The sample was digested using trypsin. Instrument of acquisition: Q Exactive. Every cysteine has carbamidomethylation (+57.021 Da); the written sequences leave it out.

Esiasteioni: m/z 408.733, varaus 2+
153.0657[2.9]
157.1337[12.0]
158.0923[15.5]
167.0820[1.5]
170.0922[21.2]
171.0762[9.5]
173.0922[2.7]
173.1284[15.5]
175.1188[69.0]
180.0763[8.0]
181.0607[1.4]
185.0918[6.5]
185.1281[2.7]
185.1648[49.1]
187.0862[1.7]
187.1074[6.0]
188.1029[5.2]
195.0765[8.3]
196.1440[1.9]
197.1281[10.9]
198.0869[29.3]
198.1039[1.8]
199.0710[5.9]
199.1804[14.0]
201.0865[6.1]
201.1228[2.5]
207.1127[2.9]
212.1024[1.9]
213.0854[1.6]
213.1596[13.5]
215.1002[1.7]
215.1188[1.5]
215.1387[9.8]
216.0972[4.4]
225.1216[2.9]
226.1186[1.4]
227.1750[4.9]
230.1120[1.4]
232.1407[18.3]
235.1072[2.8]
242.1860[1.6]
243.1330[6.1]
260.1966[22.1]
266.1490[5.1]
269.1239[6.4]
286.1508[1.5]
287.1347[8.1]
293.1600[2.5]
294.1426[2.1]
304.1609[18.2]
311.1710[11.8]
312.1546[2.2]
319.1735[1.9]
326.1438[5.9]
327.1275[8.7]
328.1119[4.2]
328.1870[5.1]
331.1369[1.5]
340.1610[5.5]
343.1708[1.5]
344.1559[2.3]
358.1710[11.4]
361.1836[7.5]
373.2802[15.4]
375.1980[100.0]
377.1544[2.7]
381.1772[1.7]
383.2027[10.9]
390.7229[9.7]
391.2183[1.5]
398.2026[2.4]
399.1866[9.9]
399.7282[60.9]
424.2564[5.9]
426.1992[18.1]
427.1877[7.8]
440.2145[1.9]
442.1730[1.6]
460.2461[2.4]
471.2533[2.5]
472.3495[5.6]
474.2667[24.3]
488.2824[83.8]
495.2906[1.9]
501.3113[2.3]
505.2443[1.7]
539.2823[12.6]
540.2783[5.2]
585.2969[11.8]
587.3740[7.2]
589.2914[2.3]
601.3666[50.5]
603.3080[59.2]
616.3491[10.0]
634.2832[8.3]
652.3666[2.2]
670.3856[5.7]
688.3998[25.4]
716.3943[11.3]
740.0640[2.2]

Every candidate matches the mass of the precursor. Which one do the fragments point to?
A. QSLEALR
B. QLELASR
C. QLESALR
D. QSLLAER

Answer: D

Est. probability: 0.99
Fragment ions:
375.1980: y(3)
488.2824: y(4)
175.1188: y(1)
399.7282: precursor-H2O++
601.3666: y(5)
198.0869: b(2)-H2O
688.3998: y(6)
304.1609: y(2)
158.0923: y(1)-NH3
173.1284: internal-SL-CO
199.1804: internal-LL-CO
157.1337: internal-LA-CO
311.1710: b(3)-H2O
358.1710: y(3)-NH3
287.1347: y(2)-NH3
201.0865: internal-AE
424.2564: b(4)-H2O
199.0710: b(2)-NH3
670.3856: y(6)-H2O
188.1029: a(2)
227.1750: internal-LL
216.0972: b(2)
173.0922: internal-AE-CO
185.1281: internal-LA
201.1228: internal-SL
471.2533: y(4)-NH3
312.1546: b(3)-NH3
495.2906: b(5)-H2O
286.1508: y(2)-H2O